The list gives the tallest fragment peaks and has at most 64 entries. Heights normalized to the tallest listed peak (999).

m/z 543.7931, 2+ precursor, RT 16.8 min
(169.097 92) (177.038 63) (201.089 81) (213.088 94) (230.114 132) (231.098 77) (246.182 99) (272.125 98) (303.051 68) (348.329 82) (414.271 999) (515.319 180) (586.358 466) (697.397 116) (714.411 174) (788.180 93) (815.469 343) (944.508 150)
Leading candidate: AAETQATPAVK
Match confidence: 99%
Modified residues: none; Molecular formula: C46H79N13O17; Mass error: -0.0 ppm; Share of listed intensity explained: 91%; Backbone bonds with an ion: 7 of 10; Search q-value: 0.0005
Fragment ions: PA internal = 169.097 | AE internal = 201.089 | ET-H2O internal = 213.088 | TQ internal = 230.114 | ET internal = 231.098 | y2 = 246.182 | b3 = 272.125 | y4 = 414.271 | y5 = 515.319 | y6 = 586.358 | y7-NH3 = 697.397 | y7 = 714.411 | y8 = 815.469 | y9 = 944.508

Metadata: Proteolysis: trypsin. Spectra were acquired by HCD fragmentation; the instrument was Q Exactive.